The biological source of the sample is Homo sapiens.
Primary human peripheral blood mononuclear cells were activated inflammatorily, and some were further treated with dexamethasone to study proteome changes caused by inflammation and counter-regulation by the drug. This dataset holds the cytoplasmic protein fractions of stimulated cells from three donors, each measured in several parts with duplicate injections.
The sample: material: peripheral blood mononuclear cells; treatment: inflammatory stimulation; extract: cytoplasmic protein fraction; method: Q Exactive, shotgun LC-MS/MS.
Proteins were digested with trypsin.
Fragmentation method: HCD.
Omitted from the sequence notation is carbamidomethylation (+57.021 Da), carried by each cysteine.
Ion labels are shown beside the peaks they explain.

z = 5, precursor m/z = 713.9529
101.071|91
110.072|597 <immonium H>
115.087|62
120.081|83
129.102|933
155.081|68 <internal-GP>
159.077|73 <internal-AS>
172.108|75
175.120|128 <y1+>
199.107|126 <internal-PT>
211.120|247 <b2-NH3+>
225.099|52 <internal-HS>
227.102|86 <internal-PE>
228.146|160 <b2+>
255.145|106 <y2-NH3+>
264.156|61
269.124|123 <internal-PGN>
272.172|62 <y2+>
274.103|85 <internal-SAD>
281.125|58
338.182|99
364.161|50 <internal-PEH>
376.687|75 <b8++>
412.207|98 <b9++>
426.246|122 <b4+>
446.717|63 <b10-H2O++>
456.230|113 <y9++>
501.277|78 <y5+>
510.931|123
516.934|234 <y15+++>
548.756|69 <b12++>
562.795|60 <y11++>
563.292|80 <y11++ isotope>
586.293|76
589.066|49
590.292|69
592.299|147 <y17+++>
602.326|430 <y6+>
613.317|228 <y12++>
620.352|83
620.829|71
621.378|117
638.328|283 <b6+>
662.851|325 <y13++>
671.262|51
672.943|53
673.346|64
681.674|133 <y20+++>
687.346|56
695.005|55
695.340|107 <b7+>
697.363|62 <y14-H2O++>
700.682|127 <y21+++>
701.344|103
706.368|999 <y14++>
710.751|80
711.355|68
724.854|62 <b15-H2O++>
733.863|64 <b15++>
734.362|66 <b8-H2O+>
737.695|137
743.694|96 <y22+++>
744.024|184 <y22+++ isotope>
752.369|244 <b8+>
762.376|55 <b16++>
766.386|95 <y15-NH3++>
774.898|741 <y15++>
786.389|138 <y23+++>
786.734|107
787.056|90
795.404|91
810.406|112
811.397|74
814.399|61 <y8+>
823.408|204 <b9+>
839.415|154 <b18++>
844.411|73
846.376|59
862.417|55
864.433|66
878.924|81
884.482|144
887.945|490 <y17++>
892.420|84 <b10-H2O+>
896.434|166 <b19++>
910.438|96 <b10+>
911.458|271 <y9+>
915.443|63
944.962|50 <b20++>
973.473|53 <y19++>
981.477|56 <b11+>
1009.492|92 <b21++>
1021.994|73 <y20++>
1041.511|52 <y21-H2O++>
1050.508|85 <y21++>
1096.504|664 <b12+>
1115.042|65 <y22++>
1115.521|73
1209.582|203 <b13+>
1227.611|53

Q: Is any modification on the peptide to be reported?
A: No reportable modification.

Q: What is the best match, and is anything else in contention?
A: ARPTPDGGASADLKEGPGNPEHSVTGRPPDTAASPR (99%)